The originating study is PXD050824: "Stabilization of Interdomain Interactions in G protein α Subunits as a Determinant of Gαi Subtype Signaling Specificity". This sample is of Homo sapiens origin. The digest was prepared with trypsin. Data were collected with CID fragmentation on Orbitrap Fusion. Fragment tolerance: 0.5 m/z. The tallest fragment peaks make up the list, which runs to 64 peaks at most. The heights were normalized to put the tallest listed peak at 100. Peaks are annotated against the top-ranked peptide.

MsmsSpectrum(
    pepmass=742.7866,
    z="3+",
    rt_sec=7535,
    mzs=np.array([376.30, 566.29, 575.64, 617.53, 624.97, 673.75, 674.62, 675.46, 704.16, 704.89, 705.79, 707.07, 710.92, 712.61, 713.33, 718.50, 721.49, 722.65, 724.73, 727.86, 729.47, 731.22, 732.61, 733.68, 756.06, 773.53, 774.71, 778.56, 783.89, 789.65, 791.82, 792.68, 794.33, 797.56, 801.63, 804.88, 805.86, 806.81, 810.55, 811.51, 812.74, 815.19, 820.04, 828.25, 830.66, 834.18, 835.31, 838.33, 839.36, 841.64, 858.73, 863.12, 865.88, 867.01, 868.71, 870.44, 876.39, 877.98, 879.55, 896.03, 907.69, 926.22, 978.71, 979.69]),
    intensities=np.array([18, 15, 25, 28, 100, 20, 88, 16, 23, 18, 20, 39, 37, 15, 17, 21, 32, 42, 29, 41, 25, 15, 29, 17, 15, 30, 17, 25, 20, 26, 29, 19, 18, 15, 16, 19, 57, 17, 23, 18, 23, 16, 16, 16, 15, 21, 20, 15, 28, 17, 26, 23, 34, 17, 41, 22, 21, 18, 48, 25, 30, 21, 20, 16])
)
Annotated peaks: 376.30 y1 +K(tmt), 617.53 y4 +GAL, 732.61 y5 +N(deam), 879.55 y6 +F, 978.71 y7 +V, 575.64 b7 2+, 624.97 b8 2+ +V, 674.62 b9 2+ +V, 805.86 b11 2+ +FN(deam), 834.18 b12 2+ +G, 926.22 b14 2+ +AL, 733.68 y5 isotope, 979.69 y7 isotope
Hits:
#1 (tmt)-K(tmt)VTGASFVVFN(deam)GALK(tmt) (prob. 0.95)
Modified residues: a TMT 6/10/11-plex tag on the N-terminus, a TMT 6/10/11-plex tag on K1, deamidation on N11 and a TMT 6/10/11-plex tag on K15 | Calculated monoisotopic mass: 2225.3392 Da | Precursor mass error: -0.6 ppm | Matched intensity: 30% | Cleavages seen: 7 of 14 | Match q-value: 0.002 | Species: Homo sapiens | Measured neutral mass: 2225.338 Da | Residues the ladder does not order: K1-F7, A13-L14